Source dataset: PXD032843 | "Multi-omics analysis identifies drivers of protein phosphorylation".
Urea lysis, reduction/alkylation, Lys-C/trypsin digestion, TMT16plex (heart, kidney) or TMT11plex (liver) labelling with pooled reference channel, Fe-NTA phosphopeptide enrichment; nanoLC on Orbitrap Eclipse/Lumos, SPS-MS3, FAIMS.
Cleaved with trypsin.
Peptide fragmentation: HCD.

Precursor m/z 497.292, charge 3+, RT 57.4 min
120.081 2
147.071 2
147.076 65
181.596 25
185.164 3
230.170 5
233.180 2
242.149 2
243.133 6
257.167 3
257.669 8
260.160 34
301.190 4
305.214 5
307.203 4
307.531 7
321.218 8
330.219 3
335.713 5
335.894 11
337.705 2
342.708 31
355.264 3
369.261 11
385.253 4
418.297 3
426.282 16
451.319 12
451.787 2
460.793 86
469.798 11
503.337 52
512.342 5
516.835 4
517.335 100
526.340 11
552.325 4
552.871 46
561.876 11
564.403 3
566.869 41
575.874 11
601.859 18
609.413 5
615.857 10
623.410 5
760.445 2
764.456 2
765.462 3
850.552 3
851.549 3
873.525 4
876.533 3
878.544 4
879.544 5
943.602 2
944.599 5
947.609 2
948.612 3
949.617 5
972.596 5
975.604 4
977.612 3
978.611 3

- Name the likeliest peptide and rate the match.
  [+304.2071]-K[+304.2071]NS[+79.9663]LVLQ
How sure: 0.99

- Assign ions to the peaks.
  y1 (147.076), y2-H2O (242.149), y2-NH3 (243.133), y2 (260.160), tag ion (305.214), b1++ (369.261), b2++ (426.282), b3-H3PO4++ (460.793), b4-H3PO4++ (517.335), b5-H3PO4++ (566.869), b5++ (615.857), b6-H3PO4++ (623.410), b2 (851.549)

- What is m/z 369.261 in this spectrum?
  m/z 369.261 is b1++: the first residue (K), charge 2+.

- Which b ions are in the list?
  b1, b2 and b5.

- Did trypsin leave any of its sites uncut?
  1 left uncut: after K1.